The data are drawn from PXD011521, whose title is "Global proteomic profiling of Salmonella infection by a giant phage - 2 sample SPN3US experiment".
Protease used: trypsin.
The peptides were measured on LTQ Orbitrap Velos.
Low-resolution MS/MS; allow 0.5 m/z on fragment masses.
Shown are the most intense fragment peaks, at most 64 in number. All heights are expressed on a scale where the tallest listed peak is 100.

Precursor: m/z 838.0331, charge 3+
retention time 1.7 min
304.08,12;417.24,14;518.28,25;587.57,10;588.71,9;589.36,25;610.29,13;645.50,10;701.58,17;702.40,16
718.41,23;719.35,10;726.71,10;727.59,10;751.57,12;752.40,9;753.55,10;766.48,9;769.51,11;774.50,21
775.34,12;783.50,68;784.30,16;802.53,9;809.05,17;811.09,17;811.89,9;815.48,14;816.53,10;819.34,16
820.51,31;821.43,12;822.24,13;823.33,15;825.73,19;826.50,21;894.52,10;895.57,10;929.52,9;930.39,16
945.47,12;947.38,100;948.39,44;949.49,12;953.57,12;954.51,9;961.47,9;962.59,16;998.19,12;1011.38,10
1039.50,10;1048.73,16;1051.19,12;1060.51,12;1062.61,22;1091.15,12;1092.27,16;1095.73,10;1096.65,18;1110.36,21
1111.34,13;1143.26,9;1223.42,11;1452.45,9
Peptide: ELAGW(diox)M(ox)C(cam)DVLDNINDEATIER
Confidence: medium, 80%
Fragment annotation:
y2	304.08
y3	417.24
y4	518.28
y5	589.36
y11^2	645.50
y6	718.41
y6 M+1	719.35
b12^2	726.71
y13^2	751.57
b13-H2O^2	774.50
b13^2	783.50
y14^2	809.05
y8-NH3	930.39
y8	947.38
y8 M+1	948.39
b16-H2O^2 or y16-H2O^2	953.57
y16^2 or b16^2	962.59
b17^2	998.19
b8	1011.38
b18-H2O^2	1039.50
b18^2	1048.73
y9	1060.51
y17-H2O^2	1062.61
y18-H2O^2	1091.15
b9	1110.36
b9 M+1	1111.34
b10	1223.42